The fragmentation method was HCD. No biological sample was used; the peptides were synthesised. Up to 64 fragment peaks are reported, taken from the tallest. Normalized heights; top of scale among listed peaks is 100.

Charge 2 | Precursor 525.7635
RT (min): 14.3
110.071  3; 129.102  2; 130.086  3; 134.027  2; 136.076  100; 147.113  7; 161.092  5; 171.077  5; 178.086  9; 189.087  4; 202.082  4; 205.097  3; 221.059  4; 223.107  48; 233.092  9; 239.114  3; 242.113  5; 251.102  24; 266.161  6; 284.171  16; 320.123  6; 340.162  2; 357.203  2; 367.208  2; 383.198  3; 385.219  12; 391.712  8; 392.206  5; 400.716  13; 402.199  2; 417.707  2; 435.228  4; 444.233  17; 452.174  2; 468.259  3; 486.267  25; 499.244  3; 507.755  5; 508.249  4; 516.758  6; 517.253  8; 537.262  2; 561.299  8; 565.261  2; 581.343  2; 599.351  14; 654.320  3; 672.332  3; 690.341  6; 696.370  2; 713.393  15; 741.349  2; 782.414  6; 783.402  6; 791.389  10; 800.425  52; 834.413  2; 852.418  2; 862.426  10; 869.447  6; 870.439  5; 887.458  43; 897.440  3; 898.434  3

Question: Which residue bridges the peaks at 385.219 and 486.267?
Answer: Here the gap is 101.048, a match for threonine (T) with its residue mass of 101.048.

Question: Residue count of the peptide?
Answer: 9 amino acid residues.

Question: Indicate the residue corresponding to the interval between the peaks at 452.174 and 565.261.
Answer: With a residue mass of 113.084, leucine or isoleucine (L/I) matches the gap of 113.087.

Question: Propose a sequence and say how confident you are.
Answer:
1. YSSNLTTHK, 99%

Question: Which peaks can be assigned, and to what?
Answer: y(1)+ 147.11, y(2)+ 284.17, y(3)+ 385.22, y(4)+ 486.27, y(5)+ 599.35, y(6)+ 713.39, y(6)++ 357.20, y(7)+ 800.43, y(7)++ 400.72, y(8)+ 887.46, y(8)++ 444.23, b(2)+ 251.10, b(4)+ 452.17, b(5)+ 565.26, y(1)-H2O+ 129.10, y(1)-NH3+ 130.09, y(2)-H2O+ 266.16, y(3)-H2O+ 367.21, y(4)-H2O+ 468.26, y(5)-H2O+ 581.34, y(6)-NH3+ 696.37, y(7)-H2O+ 782.41, y(7)-NH3+ 783.40, y(7)-H2O++ 391.71, y(7)-NH3++ 392.21, y(8)-H2O+ 869.45, y(8)-NH3+ 870.44, y(8)-H2O++ 435.23, b(2)-H2O+ 233.09, b(3)-H2O+ 320.12, a(2)+ 223.11, a(5)+ 537.26, precursor-H2O++ 516.76, precursor-NH3++ 517.25, internal-SN 202.08, internal-TH 239.11, internal-TTH 340.16, internal-SSNL 402.20, Imm-H 110.07, Imm-Y 136.08

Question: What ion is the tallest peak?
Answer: The peak at m/z 136.076 comes from Imm-Y, that is, the immonium ion of tyrosine.

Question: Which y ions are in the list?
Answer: y1, y2, y3, y4, y5, y6, y7 and y8.